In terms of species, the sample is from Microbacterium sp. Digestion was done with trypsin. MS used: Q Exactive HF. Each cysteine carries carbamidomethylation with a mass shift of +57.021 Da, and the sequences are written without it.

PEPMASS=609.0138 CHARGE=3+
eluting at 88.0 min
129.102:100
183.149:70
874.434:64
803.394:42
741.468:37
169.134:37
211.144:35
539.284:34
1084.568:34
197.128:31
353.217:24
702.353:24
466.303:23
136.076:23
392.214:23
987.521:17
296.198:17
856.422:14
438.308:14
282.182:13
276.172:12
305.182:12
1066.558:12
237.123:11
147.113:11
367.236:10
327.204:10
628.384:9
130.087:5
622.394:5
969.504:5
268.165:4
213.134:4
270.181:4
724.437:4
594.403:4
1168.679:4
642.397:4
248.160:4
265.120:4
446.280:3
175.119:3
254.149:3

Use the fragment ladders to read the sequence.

Taking the precursor at m/z 609.0138 with its charge of 3+, we get a neutral mass of 1824.020 Da.

The y series goes from the C-terminus, and its starting value is water plus a proton (19.018):
y1 147.113: +128.095 = K
y2 248.160: +101.047 = T
y3 305.182: +57.022 = G
y4 392.214: +87.032 = S
y5 539.284: +147.070 = F
y6 702.353: +163.069 = Y
y7 803.394: +101.041 = T
y8 874.434: +71.040 = A
y9 987.521: +113.087 = L/I
y10 1084.568: +97.047 = P
From the last y ion to the intact peptide (MH+): 740.46 = an unread stretch

b series, read from the N-terminus, beginning at a proton (1.007):
b2 276.172: +275.165 = a gap (could be F + K, in either order)
b 628.384: +352.212 = an unread stretch
b 741.468: +113.084 = L/I

These singly charged ions give only part of the sequence: {275.165}{352.212}LPLATYFSGTK. Any L could be I.

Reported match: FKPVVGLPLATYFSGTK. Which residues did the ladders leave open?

FK accounts for the 275.165 gap (calc. 275.163).
PVVG accounts for the 352.212 gap (calc. 352.211).
Whole peptide: calculated 1824.019 Da, measured 1824.020.

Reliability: very strong
What each peak is: y1-H2O+ at 129.102, internal LP-CO at 183.149, y8+ at 874.434, y7+ at 803.394, b7+ at 741.468, internal PV-CO at 169.134, internal LP at 211.144, y5+ at 539.284, y10+ at 1084.568, internal PV at 197.128, internal PVVG at 353.217, y6+ at 702.353, internal PVVGL at 466.303, immonium Y at 136.076, y4+ at 392.214, y9+ at 987.521, internal PVV at 296.198, y8-H2O+ at 856.422, internal PLA at 282.182, b2+ at 276.172, y3+ at 305.182, y10-H2O+ at 1066.558, internal TY-CO at 237.123, y1+ at 147.113, internal VGLP at 367.236, b6+ at 628.384, y1-NH3+ at 130.087, y9-H2O+ at 969.504, internal GLP at 268.165, internal VGL at 270.181, b7-NH3+ at 724.437, y2+ at 248.160, internal TY at 265.120